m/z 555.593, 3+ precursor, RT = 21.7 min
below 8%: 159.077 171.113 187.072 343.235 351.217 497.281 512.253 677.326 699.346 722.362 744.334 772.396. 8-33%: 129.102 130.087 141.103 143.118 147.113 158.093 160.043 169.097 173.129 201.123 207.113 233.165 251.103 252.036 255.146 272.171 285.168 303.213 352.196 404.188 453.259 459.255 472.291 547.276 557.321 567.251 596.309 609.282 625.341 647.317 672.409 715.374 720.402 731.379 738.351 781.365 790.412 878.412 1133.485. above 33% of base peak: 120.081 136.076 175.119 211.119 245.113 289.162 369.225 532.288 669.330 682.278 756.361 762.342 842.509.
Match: (cam)-ARPATDSFDDYPPR
Probability: 0.55
Alternatives: ARPATD(cam)SFDDYPPR (0.10)
Fragment assignments for the first candidate: 120.081 = imm(F); 136.076 = imm(Y); 141.103 = internal PA-CO; 158.093 = y1-NH3; 169.097 = internal PA; 175.119 = y1; 255.146 = y2-NH3; 272.171 = y2; 285.168 = b2; 351.217 = y3-H2O; 352.196 = y3-NH3; 369.225 = y3; 453.259 = b4; 532.288 = y4; 567.251 = b10^2; 647.317 = y5; 669.330 = b6; 738.351 = b7-H2O; 744.334 = y6-H2O; 756.361 = b7; 762.342 = y6; 1133.485 = b10

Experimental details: Sample origin: Homo sapiens. Digestion: trypsin. Run on Q Exactive HF, fragmented with HCD.